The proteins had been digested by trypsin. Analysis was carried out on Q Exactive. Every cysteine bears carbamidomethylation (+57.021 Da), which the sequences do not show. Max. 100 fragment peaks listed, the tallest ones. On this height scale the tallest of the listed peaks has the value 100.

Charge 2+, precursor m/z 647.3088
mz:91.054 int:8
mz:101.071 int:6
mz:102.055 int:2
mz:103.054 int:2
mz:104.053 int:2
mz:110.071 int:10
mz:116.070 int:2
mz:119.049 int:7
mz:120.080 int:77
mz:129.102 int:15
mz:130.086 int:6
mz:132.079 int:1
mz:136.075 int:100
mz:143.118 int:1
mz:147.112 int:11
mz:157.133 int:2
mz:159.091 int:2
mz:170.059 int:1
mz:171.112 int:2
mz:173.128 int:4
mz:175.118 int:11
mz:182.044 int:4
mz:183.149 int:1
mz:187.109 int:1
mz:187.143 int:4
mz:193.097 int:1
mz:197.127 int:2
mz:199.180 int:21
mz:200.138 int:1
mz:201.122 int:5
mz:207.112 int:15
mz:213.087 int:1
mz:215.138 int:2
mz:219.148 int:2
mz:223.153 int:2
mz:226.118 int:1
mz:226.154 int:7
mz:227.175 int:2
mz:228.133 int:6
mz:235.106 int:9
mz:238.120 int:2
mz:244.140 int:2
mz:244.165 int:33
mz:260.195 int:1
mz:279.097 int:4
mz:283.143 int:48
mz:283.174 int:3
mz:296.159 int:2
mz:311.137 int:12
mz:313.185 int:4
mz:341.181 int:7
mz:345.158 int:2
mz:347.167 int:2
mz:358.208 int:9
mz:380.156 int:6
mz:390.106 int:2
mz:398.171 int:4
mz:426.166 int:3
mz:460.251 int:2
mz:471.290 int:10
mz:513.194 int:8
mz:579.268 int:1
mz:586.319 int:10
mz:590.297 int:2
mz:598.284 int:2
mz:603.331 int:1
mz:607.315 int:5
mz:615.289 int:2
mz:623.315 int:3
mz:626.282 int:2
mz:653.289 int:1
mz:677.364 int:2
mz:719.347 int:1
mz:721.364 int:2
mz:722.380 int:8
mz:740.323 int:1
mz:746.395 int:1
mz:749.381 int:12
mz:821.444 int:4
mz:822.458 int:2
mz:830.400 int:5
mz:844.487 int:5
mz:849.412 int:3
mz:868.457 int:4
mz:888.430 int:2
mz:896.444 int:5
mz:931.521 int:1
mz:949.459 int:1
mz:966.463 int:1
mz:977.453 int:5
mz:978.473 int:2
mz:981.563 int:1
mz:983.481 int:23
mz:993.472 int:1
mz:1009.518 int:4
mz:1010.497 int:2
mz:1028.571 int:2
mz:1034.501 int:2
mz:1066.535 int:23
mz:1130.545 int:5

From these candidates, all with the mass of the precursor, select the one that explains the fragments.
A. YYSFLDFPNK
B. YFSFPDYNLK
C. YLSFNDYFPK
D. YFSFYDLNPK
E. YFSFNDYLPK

Candidate D.

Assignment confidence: 99%
What each peak is:
mz,ion
120.08,Imm-F
129.10,y1-H2O
130.09,y1-NH3
136.08,Imm-Y
147.11,y1
200.14,LN-CO internal
207.11,FS-CO internal
226.15,y2-H2O
228.13,LN internal
235.11,FS internal
244.17,y2
279.10,YD internal
283.14,a2
311.14,b2
341.18,y3-NH3
358.21,y3
380.16,b3-H2O
398.17,b3
426.17,FYD internal
471.29,y4
513.19,SFYD internal
586.32,y5
749.38,y6
896.44,y7
966.46,y8-NH3
983.48,y8
1130.55,y9